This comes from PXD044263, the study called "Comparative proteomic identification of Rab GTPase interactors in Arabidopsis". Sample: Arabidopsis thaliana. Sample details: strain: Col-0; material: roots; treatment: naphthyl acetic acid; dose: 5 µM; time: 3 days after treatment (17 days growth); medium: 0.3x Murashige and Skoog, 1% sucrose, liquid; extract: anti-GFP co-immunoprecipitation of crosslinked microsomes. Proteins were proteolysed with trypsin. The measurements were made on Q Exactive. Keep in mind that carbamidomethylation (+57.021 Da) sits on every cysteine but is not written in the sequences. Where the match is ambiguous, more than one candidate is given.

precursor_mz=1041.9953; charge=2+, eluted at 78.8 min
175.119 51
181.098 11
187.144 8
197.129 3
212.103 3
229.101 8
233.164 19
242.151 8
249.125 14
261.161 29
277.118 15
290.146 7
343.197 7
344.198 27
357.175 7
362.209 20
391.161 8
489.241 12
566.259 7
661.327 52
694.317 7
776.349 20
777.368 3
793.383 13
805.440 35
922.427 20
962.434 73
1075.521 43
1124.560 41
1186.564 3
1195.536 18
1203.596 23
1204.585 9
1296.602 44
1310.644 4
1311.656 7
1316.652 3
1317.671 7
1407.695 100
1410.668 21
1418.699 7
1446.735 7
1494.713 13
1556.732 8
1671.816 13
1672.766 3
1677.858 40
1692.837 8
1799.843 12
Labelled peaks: 175.119 [y1 +R] | 805.440 [y7] | 1124.560 [y10 +GFD] | 1310.644 [y11 +W] | 1407.695 [y12 +P] | 1494.713 [y13 +S] | 1692.837 [y15 +PT] | 277.118 [b2 +FE] | 391.161 [b3 +N] | 249.125 [a2]
Sequences that fit:
1) FENPTSPWGFDSETLSLR	probable
Mods: none
Calculated monoisotopic mass: 2081.9694 Da
Precursor error: +3.2 ppm
Cleavages seen: 8 of 17
Precursor neutral mass: 2081.976 Da